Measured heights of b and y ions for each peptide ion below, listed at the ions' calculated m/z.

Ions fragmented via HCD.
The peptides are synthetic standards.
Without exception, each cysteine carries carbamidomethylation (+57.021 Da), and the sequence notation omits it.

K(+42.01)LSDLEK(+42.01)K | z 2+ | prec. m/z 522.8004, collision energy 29
147.113;9.0 "y1"
284.197;22.0 "b2"
317.218;17.0 "y2"
371.229;6.0 "b3"
446.261;7.0 "y3"
486.256;3.0 "b4"
559.345;9.0 "y4"
674.372;10.0 "y5"
728.383;2.0 "b6"
761.404;100.0 "y6"
874.488;21.0 "y7"
898.488;1.0 "b7"

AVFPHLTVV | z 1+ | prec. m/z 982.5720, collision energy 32
171.113;6.0 "b2"
217.155;2.0 "y2"
318.181;12.0 "b3"
415.234;7.0 "b4"
552.293;64.0 "b5"
568.345;19.0 "y5"
665.377;100.0 "b6"
766.425;37.0 "b7"
812.466;18.0 "y7"
865.493;20.0 "b8"

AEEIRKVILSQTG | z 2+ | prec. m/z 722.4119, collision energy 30
177.087;30.0 "y2"
201.087;43.0 "b2"
305.146;22.0 "y3"
330.130;11.0 "b3"
392.178;20.0 "y4"
470.285;8.0 "b8^2+"
505.262;10.0 "y5"
557.851;11.0 "y10^2+"
599.315;15.0 "b5"
618.346;10.0 "y6"
622.372;21.0 "y11^2+"
634.372;32.0 "b11^2+"
684.896;24.0 "b12^2+"
727.410;13.0 "b6"
826.478;47.0 "b7"
939.562;77.0 "b8"
1052.646;100.0 "b9"
1139.678;26.0 "b10"
1267.737;14.0 "b11"

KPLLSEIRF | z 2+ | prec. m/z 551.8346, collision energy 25
166.086;4.0 "y1"
226.155;22.0 "b2"
322.187;2.0 "y2"
339.239;13.0 "b3"
435.271;29.0 "y3"
452.323;16.0 "b4"
469.295;14.0 "b8^2+"
487.787;100.0 "y8^2+"
539.355;2.0 "b5"
564.314;5.0 "y4"
651.346;30.0 "y5"
668.398;17.0 "b6"
764.430;30.0 "y6"
781.482;1.0 "b7"
877.514;32.0 "y7"
974.567;70.0 "y8"

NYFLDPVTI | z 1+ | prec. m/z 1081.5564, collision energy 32
233.150;35.0 "y2"
278.114;61.0 "b2"
425.182;100.0 "b3"
429.271;56.0 "y4"
538.266;6.0 "b4"
544.298;9.0 "y5"
653.293;12.0 "b5"
750.346;2.0 "b6"
849.414;4.0 "b7"
950.462;3.0 "b8"

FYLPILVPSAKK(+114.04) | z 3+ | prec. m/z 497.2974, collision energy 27
261.156;2.0 "y1"
311.139;16.0 "b2"
322.690;65.0 "y5^2+"
372.224;3.0 "y6^2+"
389.251;3.0 "y2"
424.223;7.0 "b3"
460.288;4.0 "y3"
521.276;5.0 "b4"
533.835;8.0 "y9^2+"
547.320;9.0 "y4"
590.377;4.0 "y10^2+"
634.360;25.0 "b5"
644.373;100.0 "y5"
743.441;6.0 "y6"
747.444;29.0 "b6"
846.512;2.0 "b7"
856.525;5.0 "y7"

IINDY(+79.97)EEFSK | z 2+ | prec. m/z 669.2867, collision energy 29
147.113;3.0 "y1"
227.175;20.0 "b2"
234.145;5.0 "y2"
341.218;3.0 "b3"
381.213;6.0 "y3"
456.245;1.0 "b4"
499.181;1.0 "y7^2+"
510.256;5.0 "y4"
556.203;8.0 "y8^2+"
612.745;9.0 "y9^2+"
639.298;4.0 "y5"
882.328;11.0 "y6"
997.355;19.0 "y7"
1111.398;100.0 "y8"
1224.482;11.0 "y9"

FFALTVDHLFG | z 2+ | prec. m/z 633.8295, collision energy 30
223.108;10.0 "y2"
295.144;100.0 "b2"
366.181;82.0 "b3"
473.251;15.0 "y4"
479.265;3.0 "b4"
588.278;15.0 "y5"
679.381;16.0 "b6"
687.346;11.0 "y6"
788.394;45.0 "y7"
901.478;28.0 "y8"
931.467;4.0 "b8"
972.515;70.0 "y9"
1044.551;8.0 "b9"
1119.583;8.0 "y10"

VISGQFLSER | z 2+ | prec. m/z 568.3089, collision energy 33
175.119;5.0 "y1"
213.160;12.0 "b2"
300.192;2.0 "b3"
391.194;6.0 "y3"
504.278;7.0 "y4"
651.346;13.0 "y5"
779.405;4.0 "y6"
836.426;13.0 "y7"
923.458;100.0 "y8"
1036.542;5.0 "y9"

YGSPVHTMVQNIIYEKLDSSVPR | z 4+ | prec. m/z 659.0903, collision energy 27
175.119;5.1 "y1"
221.092;20.5 "b2"
272.172;10.3 "y2"
308.124;10.3 "b3"
451.259;5.1 "y8^2+"
515.780;5.1 "y9^2+"
545.304;7.7 "y5"
550.763;5.1 "b10^2+"
587.656;7.7 "y15^3+"
597.312;51.3 "y10^2+"
607.785;25.6 "b11^2+"
653.854;100.0 "y11^2+"
660.331;12.8 "y6"
664.327;7.7 "b12^2+"
710.396;15.4 "y12^2+"
767.417;28.2 "y13^2+"
773.415;17.9 "y7"
776.079;15.4 "y20^3+"
802.401;5.1 "b14^2+"
805.090;17.9 "y21^3+"
824.097;35.9 "y22^3+"
831.446;17.9 "y14^2+"
866.922;5.1 "b15^2+"
901.510;5.1 "y8"
946.501;5.1 "y16^2+"
972.461;10.3 "b9"
997.025;5.1 "y17^2+"
1193.616;7.7 "y10"

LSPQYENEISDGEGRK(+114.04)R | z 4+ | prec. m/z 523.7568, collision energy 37
175.119;5.0 "y1"
201.123;8.0 "b2"
315.693;12.0 "y4^2+"
380.215;2.0 "y5^2+"
408.725;66.0 "y6^2+"
417.257;2.0 "y2"
426.235;3.0 "b4"
466.239;11.0 "y7^2+"
509.755;100.0 "y8^2+"
566.297;35.0 "y9^2+"
573.358;1.0 "y3"
589.298;2.0 "b5"
630.379;1.0 "y4"
630.818;9.0 "y10^2+"
687.840;14.0 "y11^2+"
718.341;2.0 "b6"
752.361;4.0 "y12^2+"
816.443;3.0 "y6"
832.384;1.0 "b7"
833.893;7.0 "y13^2+"
897.922;2.0 "y14^2+"
961.426;1.0 "b8"

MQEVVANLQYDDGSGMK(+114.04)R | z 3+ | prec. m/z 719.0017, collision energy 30
175.119;27.0 "y1"
260.106;63.0 "b2"
389.149;51.0 "b3"
417.257;13.0 "y2"
488.217;31.0 "b4"
490.217;6.0 "y8^2+"
548.297;10.0 "y3"
571.748;9.0 "y9^2+"
587.286;17.0 "b5"
605.319;32.0 "y4"
658.323;14.0 "b6"
692.351;30.0 "y5"
749.372;69.0 "y6"
772.366;19.0 "b7"
784.860;17.0 "y13^2+"
834.394;13.0 "y14^2+"
864.399;60.0 "y7"
885.450;16.0 "b8"
948.449;8.0 "y16^2+"
979.426;80.0 "y8"
1013.508;10.0 "b9"
1142.490;100.0 "y9"
1270.548;30.0 "y10"